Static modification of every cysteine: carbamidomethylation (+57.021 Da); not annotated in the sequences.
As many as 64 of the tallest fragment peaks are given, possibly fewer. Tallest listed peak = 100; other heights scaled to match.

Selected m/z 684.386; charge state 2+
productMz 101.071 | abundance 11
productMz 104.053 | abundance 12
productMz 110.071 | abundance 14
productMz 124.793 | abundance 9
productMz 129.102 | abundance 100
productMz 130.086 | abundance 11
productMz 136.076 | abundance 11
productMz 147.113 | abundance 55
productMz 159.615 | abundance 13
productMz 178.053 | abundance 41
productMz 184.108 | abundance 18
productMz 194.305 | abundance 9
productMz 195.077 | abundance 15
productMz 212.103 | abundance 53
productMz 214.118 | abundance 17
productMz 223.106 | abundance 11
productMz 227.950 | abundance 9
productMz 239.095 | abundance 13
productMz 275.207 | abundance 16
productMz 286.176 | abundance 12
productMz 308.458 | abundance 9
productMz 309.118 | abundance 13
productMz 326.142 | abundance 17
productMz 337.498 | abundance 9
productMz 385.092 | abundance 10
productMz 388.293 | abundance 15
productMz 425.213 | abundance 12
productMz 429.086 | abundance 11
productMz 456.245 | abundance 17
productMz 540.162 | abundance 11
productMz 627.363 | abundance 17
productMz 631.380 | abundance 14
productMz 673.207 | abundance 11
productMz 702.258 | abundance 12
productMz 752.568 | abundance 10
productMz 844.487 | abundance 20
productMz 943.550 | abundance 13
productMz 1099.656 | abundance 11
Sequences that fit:
- NPGGVVNVGADIKK - 0.99
Chemical formula: C59H102N18O19 | Monoisotopic mass: 1366.7569 Da | Explained intensity: 61% | Cleavages seen: 10 of 13 | From protein: Receptor-type tyrosine-protein phosphatase-like N (PTPRN, Q16849) | Position in protein: 374-387 | Species: Homo sapiens
Explained peaks: y1-H2O 129.102; y1-NH3 130.086; y1 147.113; a2 184.108; b2-NH3 195.077; b2 212.103; int VN 214.118; y2 275.207; b4-NH3 309.118; b4 326.142; y3 388.293; b5 425.213; y13²⁺ 627.363; y6 631.380; y8 844.487; y9 943.550; y11 1099.656

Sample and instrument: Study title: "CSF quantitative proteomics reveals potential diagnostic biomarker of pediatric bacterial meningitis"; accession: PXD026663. The sample was sourced from Homo sapiens. Experimental condition: material: cerebrospinal fluid. The proteins had been digested by trypsin. Tandem mass spectra were obtained on Q Exactive. Where isotope peaks gave a fragment's charge, it was converted to its singly charged m/z.